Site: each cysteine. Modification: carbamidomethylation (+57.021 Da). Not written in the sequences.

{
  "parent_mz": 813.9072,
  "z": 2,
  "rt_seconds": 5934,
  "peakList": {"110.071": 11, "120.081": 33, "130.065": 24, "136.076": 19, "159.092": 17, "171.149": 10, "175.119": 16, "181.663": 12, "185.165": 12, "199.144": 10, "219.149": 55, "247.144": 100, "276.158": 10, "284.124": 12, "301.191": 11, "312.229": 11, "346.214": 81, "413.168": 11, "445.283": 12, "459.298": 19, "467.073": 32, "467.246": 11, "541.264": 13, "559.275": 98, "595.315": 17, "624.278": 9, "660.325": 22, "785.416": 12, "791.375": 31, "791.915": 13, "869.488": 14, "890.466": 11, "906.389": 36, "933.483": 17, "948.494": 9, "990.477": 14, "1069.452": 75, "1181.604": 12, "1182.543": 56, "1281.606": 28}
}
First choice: VFVVLYDMTPADEK, 0.99
Chemical formula: C75H115N15O23S
Calculated monoisotopic mass: 1625.8011 Da
Protein match: Conserved protein (Rv3304, O53356)
Position in protein: 60-73
Assigned peaks:
247.144 → b2
559.275 → y5
346.214 → b3
1069.452 → y9
1182.543 → y10
219.149 → a2
906.389 → y8
120.081 → imm. F
791.375 → y7
1281.606 → y11
660.325 → y6
136.076 → imm. Y
459.298 → int. FVVL
541.264 → y5-H2O
284.124 → int. PAD
445.283 → b4
413.168 → int. PADE
312.229 → int. VVL
199.144 → int. VV
276.158 → y2
171.149 → int. VV-CO

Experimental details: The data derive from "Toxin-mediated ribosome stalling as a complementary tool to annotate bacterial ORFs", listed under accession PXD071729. In terms of species, the sample is from Mycobacterium tuberculosis H37Rv. Digestion was done with trypsin. Data acquired on Orbitrap Eclipse.